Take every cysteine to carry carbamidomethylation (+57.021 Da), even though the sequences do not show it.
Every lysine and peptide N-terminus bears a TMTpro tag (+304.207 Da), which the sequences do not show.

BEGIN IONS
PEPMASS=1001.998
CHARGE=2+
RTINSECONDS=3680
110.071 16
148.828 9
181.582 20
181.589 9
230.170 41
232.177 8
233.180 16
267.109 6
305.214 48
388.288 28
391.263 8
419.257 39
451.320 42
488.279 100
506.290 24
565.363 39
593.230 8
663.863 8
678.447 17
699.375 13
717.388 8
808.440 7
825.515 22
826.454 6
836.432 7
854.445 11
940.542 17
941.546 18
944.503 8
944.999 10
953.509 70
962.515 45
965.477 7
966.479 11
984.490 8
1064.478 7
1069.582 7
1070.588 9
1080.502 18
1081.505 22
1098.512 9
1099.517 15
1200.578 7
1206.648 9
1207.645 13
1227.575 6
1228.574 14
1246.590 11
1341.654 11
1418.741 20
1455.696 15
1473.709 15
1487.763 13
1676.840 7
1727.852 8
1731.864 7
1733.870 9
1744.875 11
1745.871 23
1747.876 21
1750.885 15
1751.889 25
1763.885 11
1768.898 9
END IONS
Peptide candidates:
* NS[Phospho]PNHEDFLNK 99%
Explained intensity: 43% | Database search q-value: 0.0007 | Protein: Uncharacterized protein (PF3D7_1241200, Q8I517) | Position in protein: 444-454 | Protein's organism: Plasmodium falciparum | Order not shown by the fragments: S2-N4
Marked peaks:
451.320  y1
565.363  y2
678.447  y3
825.515  y4
940.542  y5
1069.582  y6
1206.648  y7
419.257  b1
488.279  b2-H3PO4
699.375  b4-H3PO4
836.432  b5-H3PO4
965.477  b6-H3PO4
1080.502  b7-H3PO4
1227.575  b8-H3PO4
391.263  a1
593.230  int(PNHED)
110.071  immonium H
305.214  whole tag
941.546  y5 isotope
1070.588  y6 isotope
1081.505  b7-H3PO4 isotope
1207.645  y7 isotope

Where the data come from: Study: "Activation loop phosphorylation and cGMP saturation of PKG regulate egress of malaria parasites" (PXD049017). The sample originates from Plasmodium falciparum 3D7. Conditions of this sample: strain: 3D7; material: schizonts; treatment: compound 2 for 2 h then washout for 15 min; extract: phosphopeptides (SMOAC TiO2 and Fe-NTA), high pH reversed-phase fraction; tmt mix: PKG-GFP control, pkg T695A and pkg T695E lines (rapamycin treated), 3 biological x 2 technical replicates; fraction: 4. Digest: trypsin. Instrument used: Orbitrap Eclipse. Fragmentation used: HCD.